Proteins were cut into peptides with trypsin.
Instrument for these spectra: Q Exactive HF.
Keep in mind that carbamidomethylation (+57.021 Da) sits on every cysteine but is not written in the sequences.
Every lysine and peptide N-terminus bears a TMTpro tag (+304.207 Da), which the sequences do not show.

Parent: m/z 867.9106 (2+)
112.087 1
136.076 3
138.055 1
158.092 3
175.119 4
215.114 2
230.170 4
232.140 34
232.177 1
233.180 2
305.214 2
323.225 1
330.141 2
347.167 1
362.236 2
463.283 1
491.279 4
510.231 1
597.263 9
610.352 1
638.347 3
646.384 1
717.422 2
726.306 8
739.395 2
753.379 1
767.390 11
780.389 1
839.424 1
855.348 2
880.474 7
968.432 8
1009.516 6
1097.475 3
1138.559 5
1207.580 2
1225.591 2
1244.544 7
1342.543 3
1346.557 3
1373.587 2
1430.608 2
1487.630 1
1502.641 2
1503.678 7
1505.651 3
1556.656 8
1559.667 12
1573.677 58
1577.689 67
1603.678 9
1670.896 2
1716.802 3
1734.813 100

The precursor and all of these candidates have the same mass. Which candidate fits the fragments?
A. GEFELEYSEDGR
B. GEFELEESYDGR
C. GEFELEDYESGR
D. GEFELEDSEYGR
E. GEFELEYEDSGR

Candidate B, GEFELEESYDGR. b and y ions that find a matching peak: 16 for A, 20 for B, 15 for C, 15 for D and 15 for E.

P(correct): 99%
Assignments:
immonium R-NH3	112.087
immonium Y	136.076
y(1)-NH3+	158.092
y(1)+	175.119
y(2)-NH3+	215.114
y(2)+	232.140
cleaved tag	305.214
y(3)-NH3+	330.141
y(3)+	347.167
b(1)+	362.236
a(2)+	463.283
b(2)+	491.279
y(4)+	510.231
y(5)+	597.263
a(3)+	610.352
b(3)+	638.347
y(6)+	726.306
a(4)+	739.395
b(4)+	767.390
y(7)+	855.348
b(5)+	880.474
y(8)+	968.432
b(6)+	1009.516
y(9)+	1097.475
b(7)+	1138.559
b(8)-H2O+	1207.580
b(8)+	1225.591
y(10)+	1244.544
y(11)+	1373.587
b(10)+	1503.678
precursor+	1734.813